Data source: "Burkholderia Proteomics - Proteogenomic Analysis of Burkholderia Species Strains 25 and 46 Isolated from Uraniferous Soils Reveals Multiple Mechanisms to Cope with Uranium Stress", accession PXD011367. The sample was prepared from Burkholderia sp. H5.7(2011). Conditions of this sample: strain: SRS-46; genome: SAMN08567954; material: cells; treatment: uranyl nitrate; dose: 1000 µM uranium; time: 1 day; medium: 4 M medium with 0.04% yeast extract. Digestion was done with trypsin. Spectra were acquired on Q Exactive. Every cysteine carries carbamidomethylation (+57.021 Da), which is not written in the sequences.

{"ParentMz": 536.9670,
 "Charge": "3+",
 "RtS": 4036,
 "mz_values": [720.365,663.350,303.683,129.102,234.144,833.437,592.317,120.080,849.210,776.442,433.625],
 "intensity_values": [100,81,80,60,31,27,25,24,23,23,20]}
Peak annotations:
  234.14 y2
  720.37 y7
  592.32 b6
  663.35 b7
  776.44 b8
  129.10 y1-H2O
Candidate peptides:
#1 GGHINLAILGAMQVSK (probable, 90%)
Modified residues: none | Chemical formula: C70H121N21O20S | Monoisotopic mass: 1607.8817 Da | Mass error: -1.6 ppm | Bond coverage: 5 of 15 | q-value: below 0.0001